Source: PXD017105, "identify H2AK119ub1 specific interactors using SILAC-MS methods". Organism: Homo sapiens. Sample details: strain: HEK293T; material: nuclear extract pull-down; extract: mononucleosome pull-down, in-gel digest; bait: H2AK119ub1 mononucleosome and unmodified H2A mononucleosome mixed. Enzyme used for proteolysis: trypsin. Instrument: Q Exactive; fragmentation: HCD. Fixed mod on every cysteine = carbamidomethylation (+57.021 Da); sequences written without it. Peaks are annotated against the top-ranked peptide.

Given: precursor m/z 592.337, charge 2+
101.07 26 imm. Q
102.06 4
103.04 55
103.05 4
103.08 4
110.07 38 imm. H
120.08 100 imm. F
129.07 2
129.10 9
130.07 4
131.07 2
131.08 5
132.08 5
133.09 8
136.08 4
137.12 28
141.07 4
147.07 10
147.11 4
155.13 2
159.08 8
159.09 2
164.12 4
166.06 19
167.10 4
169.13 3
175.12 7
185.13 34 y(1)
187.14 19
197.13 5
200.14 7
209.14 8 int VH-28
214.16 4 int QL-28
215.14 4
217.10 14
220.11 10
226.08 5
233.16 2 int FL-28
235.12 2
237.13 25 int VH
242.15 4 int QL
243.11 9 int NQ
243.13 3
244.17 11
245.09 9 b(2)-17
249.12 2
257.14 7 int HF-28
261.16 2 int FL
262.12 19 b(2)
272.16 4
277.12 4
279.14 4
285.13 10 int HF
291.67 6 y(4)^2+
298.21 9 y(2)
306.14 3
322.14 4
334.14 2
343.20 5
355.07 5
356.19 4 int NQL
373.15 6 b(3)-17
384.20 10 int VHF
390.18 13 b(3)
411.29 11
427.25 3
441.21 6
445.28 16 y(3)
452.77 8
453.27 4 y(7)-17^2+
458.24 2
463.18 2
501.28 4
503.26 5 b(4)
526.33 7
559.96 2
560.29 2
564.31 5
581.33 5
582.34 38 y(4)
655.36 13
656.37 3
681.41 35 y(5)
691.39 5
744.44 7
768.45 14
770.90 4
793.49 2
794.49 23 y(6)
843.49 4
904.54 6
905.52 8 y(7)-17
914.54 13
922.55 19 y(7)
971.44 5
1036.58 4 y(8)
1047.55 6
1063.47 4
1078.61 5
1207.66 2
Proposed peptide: FNQLVHFLR[+10.0083]
Est. probability: 0.99
Elemental formula: C50[13C]6H84N12[15N]4O12 | Protein: ATP-dependent RNA helicase DDX55 (DDX55, Q8NHQ9) | Protein positions: 255-263 | Organism: Homo sapiens